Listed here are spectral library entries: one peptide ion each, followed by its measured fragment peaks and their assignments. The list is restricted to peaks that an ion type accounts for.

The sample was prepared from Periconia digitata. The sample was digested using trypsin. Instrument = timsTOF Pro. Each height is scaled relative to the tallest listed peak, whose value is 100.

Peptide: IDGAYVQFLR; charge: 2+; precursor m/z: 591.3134
```
229.117 4 = b2+
244.092 2 = internal DGA
286.137 10 = b3+
329.178 4 = a4+
339.160 2 = b4-H2O+
357.172 3 = b4+
407.151 3 = internal DGAY
435.267 9 = y3+
492.241 6 = a5+
502.228 2 = b5-H2O+
520.234 2 = b5+
545.315 3 = y4-H2O+
546.298 4 = y4-NH3+
563.325 42 = y4+
601.291 2 = b6-H2O+
645.362 1 = y5-NH3+
662.395 67 = y5+
747.368 2 = b7+
808.427 3 = y6-NH3+
825.457 86 = y6+
896.494 18 = y7+
953.515 100 = y8+
1050.529 4 = y9-H2O+
1068.543 86 = y9+
```
Assignment confidence: 0.99

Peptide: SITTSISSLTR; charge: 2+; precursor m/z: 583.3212
```
385.203 6 = b4-H2O+
403.218 2 = b4+
472.234 4 = b5-H2O+
563.310 55 = y5+
676.390 18 = y6+
745.408 4 = y7-H2O+
763.426 72 = y7+
864.474 45 = y8+
947.507 4 = y9-H2O+
965.521 100 = y9+
```
Assignment confidence: 0.99

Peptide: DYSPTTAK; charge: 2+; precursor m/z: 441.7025
```
251.098 21 = a2+
279.094 3 = b2+
420.241 9 = y4+
432.703 2 = parent-H2O++
517.292 39 = y5+
586.316 10 = y6-H2O+
604.326 100 = y6+
767.384 3 = y7+
```
Assignment confidence: 0.85